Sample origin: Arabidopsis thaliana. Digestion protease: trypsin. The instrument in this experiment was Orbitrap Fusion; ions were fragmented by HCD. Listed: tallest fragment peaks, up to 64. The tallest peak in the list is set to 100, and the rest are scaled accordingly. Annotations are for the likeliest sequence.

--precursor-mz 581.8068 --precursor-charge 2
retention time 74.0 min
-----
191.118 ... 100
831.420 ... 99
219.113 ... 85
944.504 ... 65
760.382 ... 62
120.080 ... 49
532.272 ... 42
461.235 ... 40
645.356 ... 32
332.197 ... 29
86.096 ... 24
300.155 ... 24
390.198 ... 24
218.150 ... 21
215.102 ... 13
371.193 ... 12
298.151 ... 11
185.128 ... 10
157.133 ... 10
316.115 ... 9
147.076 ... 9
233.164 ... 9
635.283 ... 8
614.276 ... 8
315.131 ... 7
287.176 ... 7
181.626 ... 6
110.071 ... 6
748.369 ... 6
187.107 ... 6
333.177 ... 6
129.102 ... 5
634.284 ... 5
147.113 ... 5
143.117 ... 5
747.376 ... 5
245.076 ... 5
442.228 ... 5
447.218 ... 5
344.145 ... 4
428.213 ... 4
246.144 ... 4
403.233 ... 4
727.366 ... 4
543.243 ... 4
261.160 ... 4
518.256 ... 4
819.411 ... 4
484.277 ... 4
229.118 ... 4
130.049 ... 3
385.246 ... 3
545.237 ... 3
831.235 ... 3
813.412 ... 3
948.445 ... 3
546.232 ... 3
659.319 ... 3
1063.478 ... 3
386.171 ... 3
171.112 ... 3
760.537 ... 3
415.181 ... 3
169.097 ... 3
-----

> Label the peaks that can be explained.
y1 (147.113); y2 (218.150); y3 (333.177); y4 (390.198); y5 (461.235); y6 (532.272); y7 (645.356); y8 (760.382); y9 (831.420); y10 (944.504); b2 (219.113); b3 (332.197); b4 (403.233); b5 (518.256); y1-H2O (129.102); y9-H2O (813.412); a2 (191.118); internal LA-CO (157.133); internal LA (185.128); internal DL (229.118); internal FL-CO (233.164); internal FL (261.160); internal LAD (300.155); internal AAGD (315.131); internal ADLA (371.193); immonium L/I (86.096); immonium F (120.080)

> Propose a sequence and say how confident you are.
AFLADLAAGDAK
Reliability: 0.99